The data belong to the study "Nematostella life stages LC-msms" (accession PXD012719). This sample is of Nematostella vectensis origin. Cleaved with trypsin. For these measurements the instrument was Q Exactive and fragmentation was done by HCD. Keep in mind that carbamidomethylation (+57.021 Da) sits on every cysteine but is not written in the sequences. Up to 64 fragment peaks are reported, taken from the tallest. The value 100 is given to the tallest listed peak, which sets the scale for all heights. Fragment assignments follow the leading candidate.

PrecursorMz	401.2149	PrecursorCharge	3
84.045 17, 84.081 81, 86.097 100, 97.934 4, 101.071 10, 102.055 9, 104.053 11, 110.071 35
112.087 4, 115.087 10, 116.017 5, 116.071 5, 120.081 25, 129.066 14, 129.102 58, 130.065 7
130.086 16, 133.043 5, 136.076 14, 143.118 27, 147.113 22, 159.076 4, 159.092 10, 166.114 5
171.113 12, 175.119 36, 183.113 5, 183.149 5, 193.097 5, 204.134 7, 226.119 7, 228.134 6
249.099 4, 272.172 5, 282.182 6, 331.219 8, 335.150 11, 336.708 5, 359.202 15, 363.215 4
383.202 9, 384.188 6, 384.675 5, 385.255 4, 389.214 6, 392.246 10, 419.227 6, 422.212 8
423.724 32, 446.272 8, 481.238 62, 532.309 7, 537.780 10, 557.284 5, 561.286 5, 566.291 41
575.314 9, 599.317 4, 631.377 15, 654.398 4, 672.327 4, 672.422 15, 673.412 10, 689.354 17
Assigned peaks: y1 +K at 147.113 | y2 +G at 204.134 | y6 at 654.398 | y7(2+) +A at 363.215 | y1-18 at 129.102 | y1-17 at 130.086 | b7-18(2+) at 384.675 | a1 at 101.071 | imm. Q-17 at 84.045 | imm. K-17 at 84.081 | imm. L/I at 86.097 | imm. H at 110.071 | imm. Y at 136.076
Proposed sequence: QQGYATHIVGK, probability 90%
PTMs: none; Calculated monoisotopic mass: 1200.6251 Da; Share of listed intensity explained: 40%; Backbone bonds with an ion: 4 of 10; Source protein: Sulfatase N-terminal domain-containing protein (NEMVEDRAFT_v1g174400, A7SUA5); Position in protein: 115-125; Stretches of unproven order: Q1-Y4, T6-V9